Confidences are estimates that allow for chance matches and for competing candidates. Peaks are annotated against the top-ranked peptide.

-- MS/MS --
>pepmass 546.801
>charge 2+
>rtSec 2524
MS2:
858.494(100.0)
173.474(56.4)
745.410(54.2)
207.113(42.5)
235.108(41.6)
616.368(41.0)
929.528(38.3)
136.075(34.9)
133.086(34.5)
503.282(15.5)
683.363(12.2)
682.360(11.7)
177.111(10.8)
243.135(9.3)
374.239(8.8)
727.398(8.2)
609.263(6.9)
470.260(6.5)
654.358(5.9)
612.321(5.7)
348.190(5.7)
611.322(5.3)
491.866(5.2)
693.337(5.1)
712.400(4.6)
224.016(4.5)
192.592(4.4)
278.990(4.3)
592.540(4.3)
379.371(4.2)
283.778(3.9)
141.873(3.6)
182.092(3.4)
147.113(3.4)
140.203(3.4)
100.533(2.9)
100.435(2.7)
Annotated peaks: 136.075 (Imm-Y); 147.113 (y1); 207.113 (a2); 235.108 (b2); 243.135 (int(LE)); 348.190 (b3); 374.239 (y3); 470.260 (int(LENL)); 503.282 (y4); 616.368 (y5); 727.398 (y6-18); 745.410 (y6); 858.494 (y7); 929.528 (y8)
ID: YALELENLK [very strong, 99%]
Modified residues: none
Calculated mass: 1091.5863 Da
Share of listed intensity explained: 67%
Precursor neutral mass: 1091.587 Da

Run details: The sample material stems from Schizosaccharomyces japonicus. The sample: material: vegetative cells; genotype: Pab2-TurboID fusion; treatment: bait: Pab2-TurboID proximity labeling; extract: streptavidin enrichment of biotinylated proteins. Enzyme used for proteolysis: trypsin. Spectra were recorded on Orbitrap Fusion using HCD fragmentation.